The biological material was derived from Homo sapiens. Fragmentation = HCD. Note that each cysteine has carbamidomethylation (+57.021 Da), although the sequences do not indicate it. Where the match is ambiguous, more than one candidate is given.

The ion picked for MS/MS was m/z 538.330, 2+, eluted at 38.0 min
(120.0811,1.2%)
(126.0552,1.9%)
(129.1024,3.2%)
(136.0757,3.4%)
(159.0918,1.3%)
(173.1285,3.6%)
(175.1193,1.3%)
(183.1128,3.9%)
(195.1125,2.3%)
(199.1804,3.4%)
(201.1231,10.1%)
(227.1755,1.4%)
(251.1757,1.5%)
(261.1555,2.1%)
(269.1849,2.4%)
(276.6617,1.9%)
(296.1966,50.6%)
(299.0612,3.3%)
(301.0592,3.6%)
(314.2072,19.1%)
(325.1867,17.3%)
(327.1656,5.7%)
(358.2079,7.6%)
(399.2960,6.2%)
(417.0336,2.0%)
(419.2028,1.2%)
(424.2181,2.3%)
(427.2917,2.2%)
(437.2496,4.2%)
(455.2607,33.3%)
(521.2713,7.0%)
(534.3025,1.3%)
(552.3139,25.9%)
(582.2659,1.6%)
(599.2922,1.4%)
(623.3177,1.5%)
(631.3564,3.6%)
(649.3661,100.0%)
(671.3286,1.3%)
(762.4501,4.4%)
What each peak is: [(261.1555, "y3"), (358.2079, "y4"), (455.2607, "y5"), (552.3139, "y6"), (276.6617, "y6++"), (649.3661, "y7"), (325.1867, "y7++"), (762.4501, "y8"), (201.1231, "b2"), (314.2072, "b3"), (427.2917, "b4"), (129.1024, "y1-H2O"), (183.1128, "b2-H2O"), (296.1966, "b3-H2O"), (173.1285, "a2"), (399.2960, "a4"), (195.1125, "int PP"), (199.1804, "int LL-CO"), (227.1755, "int LL")]
Peptide matches:
#1 LSLLPPPPGGK (confident)
Formula: C51H86N12O13 | Share of listed intensity explained: 85% | Stretches of unproven order: L1-S2, G9-K11